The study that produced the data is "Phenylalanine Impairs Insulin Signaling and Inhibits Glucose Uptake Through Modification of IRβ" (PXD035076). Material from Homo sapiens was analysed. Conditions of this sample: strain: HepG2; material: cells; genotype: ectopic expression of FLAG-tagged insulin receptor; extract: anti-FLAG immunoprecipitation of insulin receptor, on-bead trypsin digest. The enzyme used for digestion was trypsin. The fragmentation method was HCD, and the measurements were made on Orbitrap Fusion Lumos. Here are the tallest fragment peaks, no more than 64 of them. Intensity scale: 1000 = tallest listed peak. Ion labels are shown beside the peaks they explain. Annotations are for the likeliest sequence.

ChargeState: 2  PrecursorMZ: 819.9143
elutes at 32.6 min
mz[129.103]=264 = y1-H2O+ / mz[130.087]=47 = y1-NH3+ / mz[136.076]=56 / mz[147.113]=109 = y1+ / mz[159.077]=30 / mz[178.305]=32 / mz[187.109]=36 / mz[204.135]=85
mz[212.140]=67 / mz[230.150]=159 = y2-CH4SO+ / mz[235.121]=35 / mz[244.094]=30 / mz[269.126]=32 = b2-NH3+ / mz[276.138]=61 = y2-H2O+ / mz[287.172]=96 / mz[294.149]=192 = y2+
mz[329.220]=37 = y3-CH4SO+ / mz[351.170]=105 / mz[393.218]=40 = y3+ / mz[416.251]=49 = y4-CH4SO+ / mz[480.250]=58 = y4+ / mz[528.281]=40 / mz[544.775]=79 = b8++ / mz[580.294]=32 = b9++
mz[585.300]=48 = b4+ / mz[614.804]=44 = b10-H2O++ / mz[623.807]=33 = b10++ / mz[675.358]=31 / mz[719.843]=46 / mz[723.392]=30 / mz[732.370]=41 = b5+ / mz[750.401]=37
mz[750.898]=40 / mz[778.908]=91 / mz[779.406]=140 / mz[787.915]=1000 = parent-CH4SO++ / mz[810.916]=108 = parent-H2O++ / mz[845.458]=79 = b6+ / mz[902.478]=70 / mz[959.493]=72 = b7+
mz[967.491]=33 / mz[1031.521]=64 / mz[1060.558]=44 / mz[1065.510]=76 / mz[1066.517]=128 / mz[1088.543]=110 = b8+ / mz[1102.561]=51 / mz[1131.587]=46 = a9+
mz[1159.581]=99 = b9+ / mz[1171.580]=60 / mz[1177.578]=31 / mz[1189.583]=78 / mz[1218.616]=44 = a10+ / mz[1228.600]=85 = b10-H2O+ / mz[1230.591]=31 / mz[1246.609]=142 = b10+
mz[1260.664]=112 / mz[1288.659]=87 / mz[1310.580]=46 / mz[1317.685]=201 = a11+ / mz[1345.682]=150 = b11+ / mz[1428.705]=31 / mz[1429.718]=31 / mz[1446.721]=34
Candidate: ERIE(cam)FLNEASVM(ox)K (possible, 55%); else E(cam)RIEFLNEASVM(ox)K (unlikely, 10%)
The peaks do not settle the modification site.
Measured neutral mass: 1637.814 Da